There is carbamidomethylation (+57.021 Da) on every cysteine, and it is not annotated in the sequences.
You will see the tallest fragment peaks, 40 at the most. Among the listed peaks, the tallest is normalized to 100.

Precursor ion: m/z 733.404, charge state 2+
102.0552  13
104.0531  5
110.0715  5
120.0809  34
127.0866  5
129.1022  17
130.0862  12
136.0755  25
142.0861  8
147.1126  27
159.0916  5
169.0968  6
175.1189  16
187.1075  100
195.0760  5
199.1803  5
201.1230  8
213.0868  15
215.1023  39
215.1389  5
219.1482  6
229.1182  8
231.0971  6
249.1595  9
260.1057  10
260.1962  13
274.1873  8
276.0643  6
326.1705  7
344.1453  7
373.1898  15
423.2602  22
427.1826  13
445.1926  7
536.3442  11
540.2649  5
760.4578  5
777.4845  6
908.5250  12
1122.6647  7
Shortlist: {"DVETLMQLIYLK": "confident, 99%"}
Mods: none; Formula: C67H112N14O20S; Share of listed intensity explained: 77%; Backbone bonds with an ion: 9 of 11; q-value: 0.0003; Measured neutral mass: 1464.793 Da; Stretches of unproven order: D1-V2, Q7-L8
Fragment matches: 147.11 = y1 | 260.20 = y2 | 423.26 = y3 | 536.34 = y4 | 777.48 = y6 | 908.53 = y7 | 1122.66 = y9 | 215.10 = b2 | 344.15 = b3 | 445.19 = b4 | 129.10 = y1-H2O | 130.09 = y1-NH3 | 760.46 = y6-NH3 | 427.18 = b4-H2O | 540.26 = b5-H2O | 187.11 = a2 | 201.12 = VE-CO internal | 213.09 = ET-H2O internal | 215.14 = TL internal | 229.12 = VE internal | 231.10 = ET internal | 260.11 = MQ internal | 373.19 = LMQ internal | 102.06 = imm. E | 104.05 = imm. M | 136.08 = imm. Y

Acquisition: Enzyme: trypsin. Instrument: Q Exactive (fragmentation by HCD).